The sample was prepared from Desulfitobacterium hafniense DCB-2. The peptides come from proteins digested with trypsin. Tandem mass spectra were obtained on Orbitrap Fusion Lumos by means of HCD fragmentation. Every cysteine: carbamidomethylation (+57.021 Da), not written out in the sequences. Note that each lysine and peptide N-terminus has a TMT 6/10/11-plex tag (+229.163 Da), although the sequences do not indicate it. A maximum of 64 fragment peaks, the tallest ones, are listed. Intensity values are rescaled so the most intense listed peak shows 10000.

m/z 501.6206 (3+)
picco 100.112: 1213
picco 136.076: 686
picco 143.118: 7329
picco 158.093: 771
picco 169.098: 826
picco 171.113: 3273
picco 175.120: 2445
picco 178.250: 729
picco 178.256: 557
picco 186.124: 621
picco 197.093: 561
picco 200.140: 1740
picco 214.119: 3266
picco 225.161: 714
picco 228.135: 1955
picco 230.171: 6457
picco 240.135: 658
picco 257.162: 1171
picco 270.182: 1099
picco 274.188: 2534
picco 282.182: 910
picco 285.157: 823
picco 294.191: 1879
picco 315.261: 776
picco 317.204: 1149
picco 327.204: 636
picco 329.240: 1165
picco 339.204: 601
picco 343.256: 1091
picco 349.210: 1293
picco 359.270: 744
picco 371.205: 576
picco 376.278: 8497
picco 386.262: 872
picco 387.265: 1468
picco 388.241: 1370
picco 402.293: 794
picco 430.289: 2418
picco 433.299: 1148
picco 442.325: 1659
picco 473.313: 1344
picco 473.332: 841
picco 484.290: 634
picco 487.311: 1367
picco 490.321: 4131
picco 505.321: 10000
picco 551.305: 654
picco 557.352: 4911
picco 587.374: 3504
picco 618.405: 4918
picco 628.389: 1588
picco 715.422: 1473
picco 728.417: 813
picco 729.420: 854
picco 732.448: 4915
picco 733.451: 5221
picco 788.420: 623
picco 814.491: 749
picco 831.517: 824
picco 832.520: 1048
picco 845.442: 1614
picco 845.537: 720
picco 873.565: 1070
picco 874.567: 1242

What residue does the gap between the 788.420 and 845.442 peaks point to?
Observed 57.022, residue mass 57.021, matched to glycine (G).

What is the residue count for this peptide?
The peptide is 11 residues long.

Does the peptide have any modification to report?
No modification to report.

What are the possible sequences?
VLDACGAPGGK 0.99

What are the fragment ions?
y1+ = 376.278, y2+ = 433.299, y3+ = 490.321, y4+ = 587.374, y4++ = 294.191, b1+ = 329.240, b2+ = 442.325, b3+ = 557.352, b4+ = 628.389, b5+ = 788.420, b6+ = 845.442, intact tag = 230.171

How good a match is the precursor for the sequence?
Error +4.7 ppm vs. calculated m/z 501.6182.

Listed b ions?
b1, b2, b3, b4, b5 and b6.

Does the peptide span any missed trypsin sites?
It has none.